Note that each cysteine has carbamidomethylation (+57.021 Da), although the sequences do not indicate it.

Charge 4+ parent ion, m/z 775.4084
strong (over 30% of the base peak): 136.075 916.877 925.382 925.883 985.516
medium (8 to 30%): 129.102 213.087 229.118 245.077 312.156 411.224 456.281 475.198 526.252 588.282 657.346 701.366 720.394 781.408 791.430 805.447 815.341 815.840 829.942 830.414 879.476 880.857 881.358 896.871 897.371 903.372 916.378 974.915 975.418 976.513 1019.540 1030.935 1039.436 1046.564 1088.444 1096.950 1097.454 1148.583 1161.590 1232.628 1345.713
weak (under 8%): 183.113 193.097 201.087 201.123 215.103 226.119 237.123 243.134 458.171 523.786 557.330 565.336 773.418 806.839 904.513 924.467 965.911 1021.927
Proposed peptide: GGM[Oxidation]NVILEISVPDVVDVLADHKTDAAYLK (prob. 0.90)
Modifications: oxidation on M3; Chemical formula: C137H224N34O45S; Theoretical neutral mass: 3097.6006 Da; Error: +1.3 ppm; Measured neutral mass: 3097.604 Da
Peaks accounted for: y1-H2O+ at 129.102; imm(Y) at 136.075; internal-VPD at 312.156; internal-VPDV at 411.224; b5-NH3+ at 458.171; b5+ at 475.198; y9++ at 523.786; internal-PDVVD at 526.252; y5+ at 565.336; b6+ at 588.282; y18+++ at 657.346; b7+ at 701.366; y7+ at 781.408; y15++ at 829.942; b8+ at 830.414; y16++ at 879.476; y18-H2O++ at 976.513; y18++ at 985.516; y9+ at 1046.564; y10+ at 1161.590; y11+ at 1232.628; y12+ at 1345.713

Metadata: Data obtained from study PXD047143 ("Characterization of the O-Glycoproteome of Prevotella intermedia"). organism=Prevotella intermedia ATCC 25611 = DSM 20706. The sample: strain: ATCC 25611. Enzyme used for proteolysis: trypsin. These spectra were measured on Orbitrap Fusion Lumos.